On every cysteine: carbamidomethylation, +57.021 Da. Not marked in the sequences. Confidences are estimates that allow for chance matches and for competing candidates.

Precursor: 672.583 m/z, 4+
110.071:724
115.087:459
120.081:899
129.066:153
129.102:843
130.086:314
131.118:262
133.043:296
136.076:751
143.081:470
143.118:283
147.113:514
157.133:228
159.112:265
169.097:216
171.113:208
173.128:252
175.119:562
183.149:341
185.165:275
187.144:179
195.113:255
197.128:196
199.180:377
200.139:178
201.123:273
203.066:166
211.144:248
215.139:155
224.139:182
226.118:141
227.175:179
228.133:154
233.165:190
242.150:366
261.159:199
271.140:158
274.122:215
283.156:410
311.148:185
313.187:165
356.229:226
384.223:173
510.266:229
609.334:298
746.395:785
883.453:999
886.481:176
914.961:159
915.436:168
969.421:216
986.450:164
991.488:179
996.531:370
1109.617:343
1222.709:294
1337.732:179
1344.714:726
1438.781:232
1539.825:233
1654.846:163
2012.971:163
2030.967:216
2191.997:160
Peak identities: [(175.119, "y1 +R"), (510.266, "y4 +ATY"), (609.334, "y5 +V"), (746.395, "y6 +H"), (883.453, "y7 +H"), (996.531, "y8 +L"), (1109.617, "y9 +L"), (1222.709, "y10 +L"), (1337.732, "y11 +D"), (1438.781, "y12 +T"), (1539.825, "y13 +T"), (1654.846, "y14 +D"), (914.961, "y16²⁺ +SS"), (2030.967, "y18 +SD"), (143.081, "b2 +AA"), (271.140, "b4 +AG"), (384.223, "b5 +L"), (2012.971, "y18-H2O"), (115.087, "a2"), (356.229, "a5"), (129.066, "AG internal"), (143.118, "GL-CO internal"), (171.113, "GL internal"), (199.180, "LL-CO internal"), (203.066, "SD internal"), (227.175, "LL internal"), (242.150, "AGL internal"), (274.122, "LC internal"), (313.187, "AAGL internal"), (110.071, "H immonium"), (133.043, "C(cam) immonium"), (136.076, "Y immonium")]
Best match: AAAGLLCSDSSDTTDLLLHHVATYR
P(correct): 0.99
Formula: C114H183N33O40S
Calculated monoisotopic mass: 2686.3021 Da
Bond coverage: 17 of 24
Order not shown by the fragments: A3-G4, L6-C7, S8-D9, A22-Y24

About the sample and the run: The study's record names Spodoptera frugiperda and Trichoplusia ni. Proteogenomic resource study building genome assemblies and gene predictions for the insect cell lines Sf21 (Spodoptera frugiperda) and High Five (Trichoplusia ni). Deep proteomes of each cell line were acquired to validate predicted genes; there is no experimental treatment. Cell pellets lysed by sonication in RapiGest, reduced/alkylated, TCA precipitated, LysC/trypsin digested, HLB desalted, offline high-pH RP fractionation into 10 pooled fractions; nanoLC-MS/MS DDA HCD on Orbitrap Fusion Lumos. Conditions of this sample: strain: Sf21; material: cells; extract: tryptic peptides, high pH reversed-phase prefractionated; method: MaxQuant Andromeda peak list, HCD FTMS. Cleavage enzyme: trypsin. Multiply charged fragments may be listed at their singly charged m/z, since the data were charge-deconvoluted.